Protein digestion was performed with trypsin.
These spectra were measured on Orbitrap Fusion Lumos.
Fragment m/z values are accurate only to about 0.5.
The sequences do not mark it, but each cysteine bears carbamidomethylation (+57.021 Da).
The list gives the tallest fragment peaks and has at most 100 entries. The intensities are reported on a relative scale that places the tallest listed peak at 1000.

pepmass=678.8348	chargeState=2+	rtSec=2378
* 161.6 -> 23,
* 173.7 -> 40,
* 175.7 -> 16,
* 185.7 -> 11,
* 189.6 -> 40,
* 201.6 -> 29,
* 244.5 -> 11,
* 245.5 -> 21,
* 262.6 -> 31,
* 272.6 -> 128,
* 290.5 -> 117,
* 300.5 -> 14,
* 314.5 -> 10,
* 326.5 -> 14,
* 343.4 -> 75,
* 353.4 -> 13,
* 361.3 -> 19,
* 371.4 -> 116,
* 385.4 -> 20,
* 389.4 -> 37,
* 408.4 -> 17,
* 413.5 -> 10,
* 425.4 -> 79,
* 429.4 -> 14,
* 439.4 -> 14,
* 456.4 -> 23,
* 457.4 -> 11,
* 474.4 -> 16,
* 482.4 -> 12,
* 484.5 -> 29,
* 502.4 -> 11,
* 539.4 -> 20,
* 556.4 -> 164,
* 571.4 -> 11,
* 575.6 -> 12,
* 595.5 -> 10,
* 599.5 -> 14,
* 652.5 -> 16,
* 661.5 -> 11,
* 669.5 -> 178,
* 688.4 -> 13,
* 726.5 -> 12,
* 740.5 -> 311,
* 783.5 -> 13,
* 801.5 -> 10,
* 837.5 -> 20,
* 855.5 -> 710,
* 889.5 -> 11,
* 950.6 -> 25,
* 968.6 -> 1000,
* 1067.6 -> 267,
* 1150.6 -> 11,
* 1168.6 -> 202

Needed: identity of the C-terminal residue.
Arginine [R].

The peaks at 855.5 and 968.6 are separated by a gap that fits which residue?
Here the gap is 113.1, a match for leucine or isoleucine (L/I) with its residue mass of 113.1.

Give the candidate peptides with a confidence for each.
GMTVLDALMYSR
Confidence in the match: 99%

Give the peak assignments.
425.4,y3
556.4,y4
669.5,y5
740.5,y6
855.5,y7
968.6,y8
1067.6,y9
1168.6,y10
389.4,b4
539.4,y4-NH3
950.6,y8-H2O
371.4,b4-H2O
484.5,b5-H2O

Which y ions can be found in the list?
y3, y4, y5, y6, y7, y8, y9 and y10.

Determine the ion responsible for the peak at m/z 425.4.
The peak at m/z 425.4 is y3: the last 3 residues (YSR), charge 1+.

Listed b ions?
b4.

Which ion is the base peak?
The peak at m/z 968.6 is assigned to y8, which represents the last 8 residues (LDALMYSR), charge 1+.